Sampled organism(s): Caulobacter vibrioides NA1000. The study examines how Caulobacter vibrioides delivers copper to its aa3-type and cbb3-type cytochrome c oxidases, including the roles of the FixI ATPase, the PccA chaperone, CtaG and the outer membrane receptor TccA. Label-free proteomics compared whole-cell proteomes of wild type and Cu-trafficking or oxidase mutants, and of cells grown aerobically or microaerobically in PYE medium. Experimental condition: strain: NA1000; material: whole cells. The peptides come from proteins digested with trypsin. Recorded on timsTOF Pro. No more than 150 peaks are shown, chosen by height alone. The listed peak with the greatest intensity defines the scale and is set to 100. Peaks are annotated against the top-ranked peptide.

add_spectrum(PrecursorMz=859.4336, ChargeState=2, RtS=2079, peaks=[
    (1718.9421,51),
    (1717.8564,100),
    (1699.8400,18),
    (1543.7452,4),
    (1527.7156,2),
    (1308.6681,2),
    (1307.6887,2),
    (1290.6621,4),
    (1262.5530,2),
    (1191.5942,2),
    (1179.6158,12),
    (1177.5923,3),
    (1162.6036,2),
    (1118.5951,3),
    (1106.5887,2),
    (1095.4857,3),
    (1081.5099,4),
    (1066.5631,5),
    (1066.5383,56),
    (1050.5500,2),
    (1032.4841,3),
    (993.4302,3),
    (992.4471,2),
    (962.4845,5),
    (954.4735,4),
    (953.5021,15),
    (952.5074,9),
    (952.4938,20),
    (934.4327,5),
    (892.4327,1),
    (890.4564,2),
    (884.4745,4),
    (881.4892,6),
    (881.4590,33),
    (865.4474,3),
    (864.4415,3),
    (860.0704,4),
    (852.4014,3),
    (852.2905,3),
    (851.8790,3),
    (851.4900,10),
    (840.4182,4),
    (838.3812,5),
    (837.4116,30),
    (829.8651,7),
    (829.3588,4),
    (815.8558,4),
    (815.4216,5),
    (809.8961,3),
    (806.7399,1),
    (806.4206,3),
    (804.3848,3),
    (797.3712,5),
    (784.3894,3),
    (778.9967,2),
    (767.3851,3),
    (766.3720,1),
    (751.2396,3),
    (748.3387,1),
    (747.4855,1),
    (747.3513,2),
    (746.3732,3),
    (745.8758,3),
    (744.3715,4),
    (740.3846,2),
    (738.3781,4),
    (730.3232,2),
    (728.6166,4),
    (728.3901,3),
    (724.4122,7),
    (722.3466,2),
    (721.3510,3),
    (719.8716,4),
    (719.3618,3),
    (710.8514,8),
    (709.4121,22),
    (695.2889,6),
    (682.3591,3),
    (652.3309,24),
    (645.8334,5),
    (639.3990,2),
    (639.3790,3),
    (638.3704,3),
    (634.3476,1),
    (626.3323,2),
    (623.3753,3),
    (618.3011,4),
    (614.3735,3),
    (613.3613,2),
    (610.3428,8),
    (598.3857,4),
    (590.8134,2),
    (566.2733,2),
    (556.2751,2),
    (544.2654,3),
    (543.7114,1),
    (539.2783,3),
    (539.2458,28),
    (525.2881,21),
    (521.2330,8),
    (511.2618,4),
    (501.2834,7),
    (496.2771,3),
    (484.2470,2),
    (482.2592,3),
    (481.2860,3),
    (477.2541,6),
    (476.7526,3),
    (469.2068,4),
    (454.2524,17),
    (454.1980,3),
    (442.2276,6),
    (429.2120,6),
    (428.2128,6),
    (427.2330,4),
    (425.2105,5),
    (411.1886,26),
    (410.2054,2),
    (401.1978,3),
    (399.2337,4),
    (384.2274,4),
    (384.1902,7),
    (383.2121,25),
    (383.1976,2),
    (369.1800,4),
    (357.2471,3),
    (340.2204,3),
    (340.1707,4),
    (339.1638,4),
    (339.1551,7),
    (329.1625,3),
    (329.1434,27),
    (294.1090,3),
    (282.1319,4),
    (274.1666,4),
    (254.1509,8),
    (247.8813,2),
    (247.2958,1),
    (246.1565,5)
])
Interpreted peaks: y2+ = 246.1565 | y3+ = 383.2121 | y4+ = 454.2524 | y5+ = 525.2881 | y6+ = 638.3704 | y7+ = 709.4121 | y9+ = 881.4590 | y10+ = 952.4938 | y10++ = 476.7526 | y11+ = 1066.5383 | y12+ = 1179.6158 | y13+ = 1307.6887 | b4+ = 411.1886 | b5+ = 539.2458 | b6+ = 652.3309 | b7+ = 766.3720 | b8+ = 837.4116 | b16+ = 1543.7452 | y8-H2O+ = 806.4206 | y9-NH3+ = 864.4415 | y12-NH3+ = 1162.6036 | y13-NH3+ = 1290.6621 | y13-NH3++ = 645.8334 | y15-NH3++ = 745.8758 | b5-H2O+ = 521.2330 | a3+ = 254.1509 | a7+ = 738.3781 | p+ = 1717.8564 | int. AEQ = 329.1434 | int. QLNA = 427.2330 | int. VAEQ = 428.2128 | int. AEQL = 442.2276 | y15-NH3++ isotope = 746.3732 | y9-NH3+ isotope = 865.4474 | y10+ isotope = 953.5021
Peptide call: [-17.0265]-QVAEQLNAGDALAAHAR [0.99]
Calculated monoisotopic mass: 1716.8543 Da | Matched intensity: 56% | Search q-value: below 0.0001 | Protein: Nodulin-21 / CCC1-related protein (CCNA_00754, A0A0H3C5H0) | Protein's organism: Caulobacter vibrioides | Precursor neutral mass: 1716.853 Da | Order not shown by the fragments: Q1-E4, G9-D10